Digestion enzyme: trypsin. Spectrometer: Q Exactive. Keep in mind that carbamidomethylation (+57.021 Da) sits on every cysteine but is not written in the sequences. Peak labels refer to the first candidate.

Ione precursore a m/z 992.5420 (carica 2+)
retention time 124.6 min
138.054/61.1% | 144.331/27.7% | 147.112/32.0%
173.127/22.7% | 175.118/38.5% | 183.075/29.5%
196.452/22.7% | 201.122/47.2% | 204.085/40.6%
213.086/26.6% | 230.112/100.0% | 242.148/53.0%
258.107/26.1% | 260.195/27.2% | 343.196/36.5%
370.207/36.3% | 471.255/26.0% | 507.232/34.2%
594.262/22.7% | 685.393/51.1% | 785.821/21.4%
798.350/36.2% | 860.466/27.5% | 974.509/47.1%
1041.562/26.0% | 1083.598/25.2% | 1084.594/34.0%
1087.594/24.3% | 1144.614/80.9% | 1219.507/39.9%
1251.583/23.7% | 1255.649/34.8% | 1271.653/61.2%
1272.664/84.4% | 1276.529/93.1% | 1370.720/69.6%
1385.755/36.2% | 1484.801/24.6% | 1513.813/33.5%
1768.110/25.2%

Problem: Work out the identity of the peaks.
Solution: b2 at 230.112 | y11 at 1272.664 | y10 at 1144.614 | y8 at 974.509 | b3 at 343.196 | int(QLQ) at 370.207 | y12 at 1385.755 | y11-17 at 1255.649 | y13 at 1513.813 | y1 at 147.112 | y7 at 860.466 | y2 at 260.195 | b2-17 at 213.086 | b4 at 471.255 | y9 at 1087.594

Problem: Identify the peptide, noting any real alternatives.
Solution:
1) TQLQQLQGLNTELQELK - 99%

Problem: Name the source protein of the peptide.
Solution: RUN and FYVE domain containing 1 (RUFY1, A0A671U8R6), residues 630 to 646.

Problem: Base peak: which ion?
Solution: The ion at m/z 230.112 is b2, corresponding to the first 2 residues (TQ), charge 1+.

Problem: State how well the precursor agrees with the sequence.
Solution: The theoretical value, m/z 992.5391, yields a relative error of +2.9 ppm.